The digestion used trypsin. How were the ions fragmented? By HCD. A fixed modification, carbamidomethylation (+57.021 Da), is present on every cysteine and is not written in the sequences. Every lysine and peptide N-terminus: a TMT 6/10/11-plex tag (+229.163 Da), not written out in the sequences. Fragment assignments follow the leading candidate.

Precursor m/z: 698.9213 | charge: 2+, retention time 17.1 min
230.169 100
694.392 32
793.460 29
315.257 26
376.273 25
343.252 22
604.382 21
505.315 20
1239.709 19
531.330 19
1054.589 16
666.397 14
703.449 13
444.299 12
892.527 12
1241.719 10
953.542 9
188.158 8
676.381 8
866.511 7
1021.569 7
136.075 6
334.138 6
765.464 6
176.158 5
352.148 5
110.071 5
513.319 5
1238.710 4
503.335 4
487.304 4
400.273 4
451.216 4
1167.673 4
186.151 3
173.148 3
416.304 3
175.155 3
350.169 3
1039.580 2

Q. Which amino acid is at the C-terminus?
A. K, that is, lysine.

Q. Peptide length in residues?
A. Residues: 8.

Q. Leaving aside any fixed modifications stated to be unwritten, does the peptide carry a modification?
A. Negative.

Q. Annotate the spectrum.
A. 136.08 [imm(Y)], 230.17 [tag ion], 315.26 [a1], 334.14 [int TSY-H2O], 343.25 [b1], 350.17 [int SYV], 352.15 [int TSY], 376.27 [y1], 416.30 [a2], 444.30 [b2], 451.22 [int TSYV], 487.30 [y2-H2O], 503.34 [a3], 505.32 [y2], 513.32 [b3-H2O], 531.33 [b3], 604.38 [y3], 666.40 [a4], 676.38 [b4-H2O], 694.39 [b4], 703.45 [y4], 765.46 [a5], 793.46 [b5], 866.51 [y5], 892.53 [b6], 953.54 [y6], 1021.57 [b7], 1054.59 [y7]

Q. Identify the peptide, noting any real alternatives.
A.
- ITSYVVEK	0.99

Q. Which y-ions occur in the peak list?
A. y1, y2, y3, y4, y5, y6 and y7.

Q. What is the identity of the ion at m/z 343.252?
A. You are looking at b1 at m/z 343.252, which corresponds to the first residue (I), charge 1+.

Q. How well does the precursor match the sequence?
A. Calculation gives m/z 698.9262, hence an error of -7.1 ppm.

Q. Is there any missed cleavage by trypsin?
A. Missed sites: 0.